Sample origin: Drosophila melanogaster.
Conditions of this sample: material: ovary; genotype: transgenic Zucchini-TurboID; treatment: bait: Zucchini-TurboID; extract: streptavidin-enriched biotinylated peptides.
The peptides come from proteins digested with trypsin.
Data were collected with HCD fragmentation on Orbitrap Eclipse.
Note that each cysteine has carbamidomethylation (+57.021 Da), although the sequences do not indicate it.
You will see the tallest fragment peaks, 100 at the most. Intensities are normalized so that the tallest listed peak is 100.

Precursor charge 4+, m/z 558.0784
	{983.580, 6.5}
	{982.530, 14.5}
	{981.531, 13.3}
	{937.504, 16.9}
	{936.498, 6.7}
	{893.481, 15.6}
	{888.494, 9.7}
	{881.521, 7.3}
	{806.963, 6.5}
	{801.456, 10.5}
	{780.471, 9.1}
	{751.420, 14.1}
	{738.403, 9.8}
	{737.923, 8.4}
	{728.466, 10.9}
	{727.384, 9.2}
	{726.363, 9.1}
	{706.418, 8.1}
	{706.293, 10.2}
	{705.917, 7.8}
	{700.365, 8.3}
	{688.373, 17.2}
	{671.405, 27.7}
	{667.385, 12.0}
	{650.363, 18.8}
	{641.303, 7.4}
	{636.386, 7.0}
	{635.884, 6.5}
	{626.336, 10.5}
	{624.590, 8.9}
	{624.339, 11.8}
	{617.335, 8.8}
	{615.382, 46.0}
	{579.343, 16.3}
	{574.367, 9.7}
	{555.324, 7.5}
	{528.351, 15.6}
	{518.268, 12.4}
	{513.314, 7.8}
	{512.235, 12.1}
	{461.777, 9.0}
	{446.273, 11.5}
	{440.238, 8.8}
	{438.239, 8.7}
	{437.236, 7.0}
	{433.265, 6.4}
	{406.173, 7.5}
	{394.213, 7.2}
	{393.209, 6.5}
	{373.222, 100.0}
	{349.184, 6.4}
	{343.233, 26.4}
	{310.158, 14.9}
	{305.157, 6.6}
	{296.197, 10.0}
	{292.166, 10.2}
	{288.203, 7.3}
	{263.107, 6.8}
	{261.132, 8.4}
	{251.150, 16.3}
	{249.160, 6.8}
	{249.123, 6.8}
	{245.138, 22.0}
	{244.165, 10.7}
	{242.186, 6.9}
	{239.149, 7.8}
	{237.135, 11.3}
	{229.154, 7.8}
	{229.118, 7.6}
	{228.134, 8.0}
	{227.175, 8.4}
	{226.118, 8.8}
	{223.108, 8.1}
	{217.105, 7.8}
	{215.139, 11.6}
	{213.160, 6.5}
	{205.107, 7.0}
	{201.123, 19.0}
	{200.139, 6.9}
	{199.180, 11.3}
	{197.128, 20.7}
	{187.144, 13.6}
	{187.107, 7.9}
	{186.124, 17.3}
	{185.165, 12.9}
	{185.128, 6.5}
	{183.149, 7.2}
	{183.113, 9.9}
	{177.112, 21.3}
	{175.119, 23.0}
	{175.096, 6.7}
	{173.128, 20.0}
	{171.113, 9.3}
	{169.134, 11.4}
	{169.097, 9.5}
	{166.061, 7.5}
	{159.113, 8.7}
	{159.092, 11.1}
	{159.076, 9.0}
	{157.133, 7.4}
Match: GSNFLKQRLILACLSGKPVK
Confidence in the match: 90%
Elemental formula: C100H173N29O26S
Theoretical neutral mass: 2228.2827 Da
Mass error: +0.8 ppm
Matched intensity: 16%
Bond coverage: 8 of 19
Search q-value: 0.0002
Protein: Probable RNA 3'-terminal phosphate cyclase-like protein (Rtc1, P56175)
Location: 15-34
Species: Drosophila melanogaster
Observed mass: 2228.284 Da
Fragment assignments: 229.15 -> y2-NH3 | 343.23 -> y3 | 406.17 -> b4 | 528.35 -> y5 | 579.34 -> b10^2 | 615.38 -> y6 | 635.88 -> b11^2 | 636.39 -> b11^2 M+1 | 671.41 -> b12^2 | 728.47 -> y7 | 751.42 -> b13^2 | 888.49 -> y8
Likely also present: LSIIAVATGNR/2 at m/z 557.83, with 175.12 -> y1 | 201.12 -> b2 | 518.27 -> y5 | 617.34 -> y6 | 688.37 -> y7 | 801.46 -> y8